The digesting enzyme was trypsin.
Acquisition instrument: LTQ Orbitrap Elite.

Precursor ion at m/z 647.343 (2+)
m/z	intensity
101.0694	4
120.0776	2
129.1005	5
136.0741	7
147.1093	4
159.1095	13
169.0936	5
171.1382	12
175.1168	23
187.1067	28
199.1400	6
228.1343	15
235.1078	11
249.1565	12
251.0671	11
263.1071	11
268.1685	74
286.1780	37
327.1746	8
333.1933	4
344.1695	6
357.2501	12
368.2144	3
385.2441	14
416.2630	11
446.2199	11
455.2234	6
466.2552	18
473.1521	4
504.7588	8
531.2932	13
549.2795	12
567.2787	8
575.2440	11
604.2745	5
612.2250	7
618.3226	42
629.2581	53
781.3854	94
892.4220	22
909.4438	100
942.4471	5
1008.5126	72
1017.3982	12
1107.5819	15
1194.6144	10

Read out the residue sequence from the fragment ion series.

The precursor sits at m/z 647.343 with charge 2+, so the neutral mass is 1292.671 Da.

Here is the y series, read from the C-terminus and starting from water plus a proton (19.018):
y1 175.1168: +156.0990 = R
y3 416.2630: +241.1462 = perhaps L/I + Q (order unknown)
y4 531.2932: +115.0302 = D
y5 618.3226: +87.0294 = S
y6 781.3854: +163.0628 = Y
y7 909.4438: +128.0584 = Q
y8 1008.5126: +99.0688 = V
y9 1107.5819: +99.0693 = V
y10 1194.6144: +87.0325 = S
From the end of the y ladder to the whole peptide (MH+): 99.06 = V

From the N-terminus, the b series, with one proton (1.007) as its origin:
b2 187.1067: +186.0994 = perhaps S + V (order unknown)
b3 286.1780: +99.0713 = V
b4 385.2441: +99.0661 = V

These steps get as far as VSVVQYSD[gap 241.1462]R, leaving the gaps open.

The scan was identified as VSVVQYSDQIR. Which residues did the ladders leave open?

- QI: calculated 241.143, observed 241.1462
Its calculated mass is 1292.672 Da, and the precursor gives 1292.671.

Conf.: confident, 99%
Identified fragments: 909.4438 is y7; 781.3854 is y6; 268.1685 is b3-H2O; 1008.5126 is y8; 618.3226 is y5; 286.1780 is b3; 187.1067 is b2; 175.1168 is y1; 892.4220 is y7-NH3; 228.1343 is VQ internal; 1107.5819 is y9; 385.2441 is b4; 531.2932 is y4; 357.2501 is a4; 446.2199 is y7-H2O++; 416.2630 is y3; 1194.6144 is y10; 504.7588 is y8++; 136.0741 is immonium Y; 455.2234 is y7++